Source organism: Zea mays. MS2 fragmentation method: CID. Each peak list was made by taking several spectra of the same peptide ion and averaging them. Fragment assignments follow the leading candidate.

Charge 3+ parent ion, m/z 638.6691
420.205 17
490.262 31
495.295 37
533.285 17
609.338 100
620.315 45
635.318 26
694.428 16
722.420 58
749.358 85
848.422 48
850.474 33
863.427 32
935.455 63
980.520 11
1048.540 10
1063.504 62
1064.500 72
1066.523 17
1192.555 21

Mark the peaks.
y4 = 420.205 | b8 2+ = 490.262 | b4 = 495.295 | y5 = 533.285 | b5 = 609.338 | y6 = 620.315 | a6 = 694.428 | b6 = 722.420 | y7 = 749.358 | y8 = 848.422 | b7 = 850.474 | y9 = 935.455 | b9-H2O = 1048.540 | y10 = 1064.500 | y11 = 1192.555

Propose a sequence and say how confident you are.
{"RLPQNLQESVESLSADK": "99%"}

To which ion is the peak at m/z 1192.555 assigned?
m/z: 1192.555 | Ion: y11 | Description: the last 11 residues (QESVESLSADK), charge 1+

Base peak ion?
The peak at m/z 609.338 is b5: the first 5 residues (RLPQN), charge 1+.

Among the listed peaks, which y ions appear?
y4, y5, y6, y7, y8, y9, y10 and y11.